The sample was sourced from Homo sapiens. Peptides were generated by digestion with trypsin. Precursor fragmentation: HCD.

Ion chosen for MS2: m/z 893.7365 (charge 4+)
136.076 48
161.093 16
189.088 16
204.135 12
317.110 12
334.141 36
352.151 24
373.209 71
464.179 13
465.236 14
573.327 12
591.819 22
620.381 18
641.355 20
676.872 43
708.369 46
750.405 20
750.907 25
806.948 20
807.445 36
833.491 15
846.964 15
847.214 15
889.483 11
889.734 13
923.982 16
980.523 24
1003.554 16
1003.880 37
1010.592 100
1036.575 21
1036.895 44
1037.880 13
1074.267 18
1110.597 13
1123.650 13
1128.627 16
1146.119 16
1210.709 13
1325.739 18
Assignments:
  204.135 y2 +GK
  708.369 y7
  807.445 y8 +V
  923.982 y16(2+)
  980.523 y17(2+) +L
  1110.597 y19(2+) +FL
  1146.119 y20(2+) +A
  1003.554 y26(3+)
  1036.575 y27(3+) +V
  1074.267 y28(3+) +L
  1128.627 y29(3+) +Y
  189.088 b2 +TS
  352.151 b3 +Y
  465.236 b4 +L
  833.491 b7 +VLR
  591.819 b10(2+) +PHD
  641.355 b11(2+) +V
  676.872 b12(2+) +A
  750.405 b13(2+) +F
  806.948 b14(2+) +L
  334.141 b3-H2O
  161.093 a2
  889.483 precursor-NH3(4+)
  136.076 immonium Y
  750.907 b13(2+) 13C
  889.734 precursor-NH3(4+) 13C
  1003.880 y26(3+) 13C
Suggested sequence: TSYLVLRPHDVAFLLVYREKSNYVGATFQGK
Posterior probability: 0.90
PTMs: none
Elemental formula: C166H255N43O45
Error: +5.1 ppm